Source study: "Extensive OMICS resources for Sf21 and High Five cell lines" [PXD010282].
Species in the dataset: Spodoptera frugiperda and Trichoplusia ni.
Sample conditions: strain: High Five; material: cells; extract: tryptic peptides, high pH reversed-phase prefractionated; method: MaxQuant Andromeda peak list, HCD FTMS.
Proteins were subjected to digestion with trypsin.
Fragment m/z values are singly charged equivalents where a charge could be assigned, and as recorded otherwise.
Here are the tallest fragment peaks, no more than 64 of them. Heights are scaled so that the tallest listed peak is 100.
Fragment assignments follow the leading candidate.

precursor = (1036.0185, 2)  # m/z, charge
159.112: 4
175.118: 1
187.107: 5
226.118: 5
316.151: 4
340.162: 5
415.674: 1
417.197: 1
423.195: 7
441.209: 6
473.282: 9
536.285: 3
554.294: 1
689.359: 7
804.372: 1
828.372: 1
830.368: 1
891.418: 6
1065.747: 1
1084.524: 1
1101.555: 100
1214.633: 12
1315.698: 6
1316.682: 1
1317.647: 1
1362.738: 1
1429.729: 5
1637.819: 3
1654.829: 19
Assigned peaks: 175.118 (y1) | 473.282 (y4) | 689.359 (y6) | 804.372 (y7) | 891.418 (y8) | 1101.555 (y10) | 1214.633 (y11) | 1315.698 (y12) | 1429.729 (y13) | 1654.829 (y15) | 187.107 (b2) | 316.151 (b3) | 417.197 (b4) | 1084.524 (y10-NH3) | 1637.819 (y15-NH3) | 159.112 (a2) | 226.118 (PQ internal) | 340.162 (PQN internal) | 441.209 (TPQN internal) | 554.294 (PQNTI internal)
Leading candidate: SVETPQNTIPISDTDQAVR
Chance of being right: 99%
Lower-ranked matches: none in contention
Mods: none; Chemical formula: C86H143N25O34; Theoretical neutral mass: 2070.0229 Da; Mass error: -0.2 ppm; Explained intensity: 92%; Bond coverage: 12 of 18; Protein: Uncharacterized protein LOC113504835 isoform X1 (LOC113504835, A0A7E5WR35); Residues: 319-337; Protein's organism: Trichoplusia ni; Measured neutral mass: 2070.022 Da